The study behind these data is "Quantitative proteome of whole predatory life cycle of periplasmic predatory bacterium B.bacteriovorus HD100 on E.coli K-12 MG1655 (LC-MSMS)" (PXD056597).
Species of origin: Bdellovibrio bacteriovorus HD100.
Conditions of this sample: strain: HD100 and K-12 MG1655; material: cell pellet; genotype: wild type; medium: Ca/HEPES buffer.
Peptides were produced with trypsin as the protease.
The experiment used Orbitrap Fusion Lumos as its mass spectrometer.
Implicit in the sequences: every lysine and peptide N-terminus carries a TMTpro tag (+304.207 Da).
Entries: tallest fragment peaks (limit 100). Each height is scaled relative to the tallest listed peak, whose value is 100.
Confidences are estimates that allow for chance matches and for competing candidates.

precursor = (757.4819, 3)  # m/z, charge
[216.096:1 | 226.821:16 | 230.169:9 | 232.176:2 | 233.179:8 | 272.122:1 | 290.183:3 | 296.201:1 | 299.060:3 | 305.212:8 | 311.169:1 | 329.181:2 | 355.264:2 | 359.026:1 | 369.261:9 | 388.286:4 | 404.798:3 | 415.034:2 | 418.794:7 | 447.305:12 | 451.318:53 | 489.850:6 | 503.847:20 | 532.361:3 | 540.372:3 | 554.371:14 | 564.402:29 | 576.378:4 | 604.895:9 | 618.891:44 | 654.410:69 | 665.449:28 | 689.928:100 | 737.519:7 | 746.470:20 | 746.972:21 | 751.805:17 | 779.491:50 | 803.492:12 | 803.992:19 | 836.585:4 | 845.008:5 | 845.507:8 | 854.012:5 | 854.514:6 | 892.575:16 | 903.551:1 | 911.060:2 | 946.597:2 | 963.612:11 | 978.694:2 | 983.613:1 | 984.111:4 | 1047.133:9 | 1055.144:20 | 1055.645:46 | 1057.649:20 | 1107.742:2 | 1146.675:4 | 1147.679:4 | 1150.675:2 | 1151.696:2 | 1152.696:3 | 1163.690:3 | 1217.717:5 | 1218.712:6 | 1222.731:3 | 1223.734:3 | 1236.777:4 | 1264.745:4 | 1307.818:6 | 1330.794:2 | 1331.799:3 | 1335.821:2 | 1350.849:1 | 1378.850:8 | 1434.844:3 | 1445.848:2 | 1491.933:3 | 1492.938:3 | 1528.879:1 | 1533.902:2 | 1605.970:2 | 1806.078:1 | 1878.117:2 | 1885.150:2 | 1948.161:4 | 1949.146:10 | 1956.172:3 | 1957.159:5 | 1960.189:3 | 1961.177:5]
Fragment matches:
- 689.928: b_8++
- 654.410: b_7++
- 451.318: y_1+
- 779.491: y_4+
- 618.891: b_6++
- 564.402: y_2+
- 665.449: y_3+
- 746.972: b_9++ M+1
- 746.470: b_9++
- 503.847: b_4++
- 803.992: b_10++ M+1
- 751.805: parent-NH3+++
- 892.575: y_5+
- 554.371: b_5++
- 803.492: b_10++
- 447.305: b_3++
- 963.612: y_6+
- 369.261: b_1++
- 845.507: b_11-NH3++
- 1378.850: b_8+
- 305.212: whole tag
- 737.519: b_1+
- 418.794: b_2++
- 1307.818: b_7+
- 854.514: b_11++ M+1
- 845.008: b_11-H2O++
- 854.012: b_11++
- 1264.745: y_9+
- 836.585: b_2+
- 1147.679: y_8-NH3+ M+1
- 1236.777: b_6+
- 1146.675: y_8-NH3+
- 1492.938: b_9+ M+1
- 1434.844: y_11+
- 1163.690: y_8+
- 1491.933: b_9+
- 1533.902: y_12+
- 329.181: int(INT)
- 1605.970: b_10+
- 1107.742: b_5+
- 216.096: int(NT)
- 1350.849: a_8+
- 272.122: int(EAA)
- 311.169: int(INT-H2O)
Possible peptides:
#1 KVGLTEAAINTLK [99%]
Modifications: only the fixed ones | Chemical formula: C84[13C]21H183N19[15N]6O28 | Mass error: +2.1 ppm | Bond coverage: 12 of 12 | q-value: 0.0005 | Source protein: Similar to cell wall-associated protein wapA (Bd0109, Q6MRH5) | Protein's organism: Bdellovibrio bacteriovorus | Observed mass: 2269.424 Da | Residues the ladder does not order: none